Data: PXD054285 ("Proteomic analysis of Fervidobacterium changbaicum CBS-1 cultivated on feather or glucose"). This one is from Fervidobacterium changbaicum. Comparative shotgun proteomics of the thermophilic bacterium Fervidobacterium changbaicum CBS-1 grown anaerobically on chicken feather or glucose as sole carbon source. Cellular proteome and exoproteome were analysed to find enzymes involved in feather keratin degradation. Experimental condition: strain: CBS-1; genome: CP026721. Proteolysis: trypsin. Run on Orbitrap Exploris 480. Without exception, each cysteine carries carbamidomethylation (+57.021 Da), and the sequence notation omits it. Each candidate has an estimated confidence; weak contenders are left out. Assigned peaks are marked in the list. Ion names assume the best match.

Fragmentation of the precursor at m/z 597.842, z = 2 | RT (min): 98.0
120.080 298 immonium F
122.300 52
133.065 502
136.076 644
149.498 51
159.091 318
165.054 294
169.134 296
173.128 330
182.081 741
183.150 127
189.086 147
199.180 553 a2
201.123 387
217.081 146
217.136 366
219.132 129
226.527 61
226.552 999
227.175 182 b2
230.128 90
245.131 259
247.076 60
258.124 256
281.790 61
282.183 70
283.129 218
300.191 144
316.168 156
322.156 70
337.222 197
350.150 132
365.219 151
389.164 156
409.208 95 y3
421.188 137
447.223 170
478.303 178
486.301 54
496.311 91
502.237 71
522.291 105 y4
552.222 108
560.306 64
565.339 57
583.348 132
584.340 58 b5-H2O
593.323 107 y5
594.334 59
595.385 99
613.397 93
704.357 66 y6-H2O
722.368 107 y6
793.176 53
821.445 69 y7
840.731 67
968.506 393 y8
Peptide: IIFVEALFDK
Match confidence: near certain, 99%
PTMs: none
Calculated monoisotopic mass: 1193.6696 Da
Bond coverage: 6 of 9
Protein: Alpha/beta hydrolase (CBS1_03615, A0ABX5QRG4)
Residues: 265-274
Protein's organism: Fervidobacterium changbaicum
Observed mass: 1193.669 Da